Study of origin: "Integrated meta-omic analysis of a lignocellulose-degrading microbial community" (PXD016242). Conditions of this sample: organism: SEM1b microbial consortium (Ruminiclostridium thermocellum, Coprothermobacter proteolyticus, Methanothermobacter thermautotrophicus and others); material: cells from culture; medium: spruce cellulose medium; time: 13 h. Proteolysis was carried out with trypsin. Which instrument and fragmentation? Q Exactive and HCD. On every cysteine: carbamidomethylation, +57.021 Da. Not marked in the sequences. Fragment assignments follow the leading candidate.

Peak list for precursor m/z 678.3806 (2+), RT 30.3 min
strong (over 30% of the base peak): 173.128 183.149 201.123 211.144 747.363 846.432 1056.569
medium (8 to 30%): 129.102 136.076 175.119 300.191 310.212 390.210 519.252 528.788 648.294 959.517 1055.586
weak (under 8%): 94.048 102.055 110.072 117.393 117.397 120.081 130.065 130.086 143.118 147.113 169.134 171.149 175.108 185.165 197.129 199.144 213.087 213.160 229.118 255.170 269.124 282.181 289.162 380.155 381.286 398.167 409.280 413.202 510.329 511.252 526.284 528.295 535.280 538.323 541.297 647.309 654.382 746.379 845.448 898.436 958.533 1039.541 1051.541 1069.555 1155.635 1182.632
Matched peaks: y1 +R (175.119) | y2 +N (289.162) | y3 +T (390.210) | y4 +Q[Deamidated] (519.252) | y5 +E (648.294) | y6 +V (747.363) | y7 +V (846.432) | y8 +I (959.517) | y9 +P (1056.569) | y9^2 (528.788) | y10 +V (1155.635) | b2 +SL (201.123) | b3 +V (300.191) | b5 +PI (510.329) | y9-17 (1039.541) | b3-18 (282.181) | a2 (173.128) | internal VP-28 (169.134) | internal VV-28 (171.149) | internal PI-28 (183.149) | internal LV-28 (185.165) | internal VP (197.129) | internal VV (199.144) | internal PI (211.144) | internal LV (213.160) | internal VE (229.118) | internal LVP (310.212) | internal VPIV (409.280) | internal PIVVE (538.323) | E immonium (102.055)
Putative peptide: SLVPIVVEQ[Deamidated]TNR (prob. 99%)
Modifications: deamidation on Q9
Chemical formula: C59H102N16O20
Theoretical neutral mass: 1354.7456 Da
Error: +0.7 ppm
Bond coverage: 10 of 11
Measured neutral mass: 1354.747 Da
Residues whose order the peaks leave open: S1-L2